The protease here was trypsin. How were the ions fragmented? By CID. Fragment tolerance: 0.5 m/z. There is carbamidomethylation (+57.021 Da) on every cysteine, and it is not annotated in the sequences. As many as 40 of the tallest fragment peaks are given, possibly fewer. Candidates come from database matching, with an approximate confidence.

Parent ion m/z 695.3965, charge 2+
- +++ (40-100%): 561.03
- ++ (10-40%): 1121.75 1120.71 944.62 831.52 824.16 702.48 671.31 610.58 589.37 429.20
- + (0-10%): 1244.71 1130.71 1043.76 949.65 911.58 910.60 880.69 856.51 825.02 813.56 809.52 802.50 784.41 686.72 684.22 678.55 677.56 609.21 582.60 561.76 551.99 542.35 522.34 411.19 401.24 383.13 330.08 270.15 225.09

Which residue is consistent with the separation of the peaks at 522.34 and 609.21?
A difference of 86.87 is observed; it matches serine (S), residue mass 87.03.

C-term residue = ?
The residue is lysine (K).

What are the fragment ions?
y10++ at 561.03, y10 at 1120.71, y10 iso1 at 1121.75, y11++ at 610.58, y8 at 910.60, b3 at 270.15, y7 at 809.52, y8 iso1 at 911.58, y5 at 609.21, y4 at 522.34

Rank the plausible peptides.
GLVPITSLSFGYK[Label:13C(6)15N(2)]
ID confidence: 98%

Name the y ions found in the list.
y4, y5, y7, y8, y10 and y11.

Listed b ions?
b3.